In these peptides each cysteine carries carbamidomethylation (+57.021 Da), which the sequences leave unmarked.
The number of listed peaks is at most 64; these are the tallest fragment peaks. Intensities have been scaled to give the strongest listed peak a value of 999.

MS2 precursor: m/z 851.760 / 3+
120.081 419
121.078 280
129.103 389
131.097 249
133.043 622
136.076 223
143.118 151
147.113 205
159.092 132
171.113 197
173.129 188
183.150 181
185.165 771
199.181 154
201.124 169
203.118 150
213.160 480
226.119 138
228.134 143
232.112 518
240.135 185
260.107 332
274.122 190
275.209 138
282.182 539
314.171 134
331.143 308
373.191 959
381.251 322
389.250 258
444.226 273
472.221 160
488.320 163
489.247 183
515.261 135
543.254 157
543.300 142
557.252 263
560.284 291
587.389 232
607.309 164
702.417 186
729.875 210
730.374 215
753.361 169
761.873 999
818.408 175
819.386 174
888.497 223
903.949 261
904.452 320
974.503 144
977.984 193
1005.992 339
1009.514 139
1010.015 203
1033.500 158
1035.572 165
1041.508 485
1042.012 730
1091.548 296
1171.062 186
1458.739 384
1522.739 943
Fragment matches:
* 147.11 = y1 +K
* 275.21 = y2 +K
* 389.25 = y3 +N
* 488.32 = y4 +V
* 587.39 = y5 +V
* 702.42 = y6 +D
* 888.50 = y7 +W
* 1035.57 = y8 +F
* 1522.74 = y13
* 761.87 = y13++
* 818.41 = y14++ +L
* 903.95 = y16++ +GN
* 1005.99 = y18++ +GF
* 1041.51 = y19++ +A
* 1171.06 = y21++ +CV
* 213.16 = b2 +VL
* 373.19 = b3 +C
* 543.30 = b5 +VA
* 129.10 = y1-H2O
* 1458.74 = y13-CH4SO
* 729.88 = y13-CH4SO++
* 753.36 = y13-NH3++
* 1009.51 = y19-CH4SO++
* 185.17 = a2
* 143.12 = internal-VA-CO
* 171.11 = internal-VA
* 228.13 = internal-NL
* 232.11 = internal-CV-CO
* 260.11 = internal-CV
* 274.12 = internal-LC
* 314.17 = internal-DVV
* 331.14 = internal-CVA
* 444.23 = internal-LCVA
* 120.08 = immonium F
* 133.04 = immonium C(cam)
* 159.09 = immonium W
* 730.37 = y13-CH4SO++ 13C
* 904.45 = y16++ 13C
* 1010.02 = y19-CH4SO++ 13C
* 1042.01 = y19++ 13C
Top candidate: VLCVAGFGNLPGDM(ox)AFWDVVNKK (prob. 99%)
Mods: oxidation on M14
Molecular formula: C116H177N29O32S2
Theoretical neutral mass: 2552.2556 Da
Bonds covered: 15 of 22
Neutral mass: 2552.258 Da
Stretches of unproven order: V1-L2, G6-F7, G8-N9, P11-A15

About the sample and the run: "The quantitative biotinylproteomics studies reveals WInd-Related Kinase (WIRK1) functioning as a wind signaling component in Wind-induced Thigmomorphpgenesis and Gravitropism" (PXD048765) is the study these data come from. The sample comes from Arabidopsis thaliana. Sample details: material: aerial parts; treatment: wind 4 m/s for 5 min; genotype: MKK1-TurboID transgenic. MS/MS acquired on Orbitrap Fusion Lumos.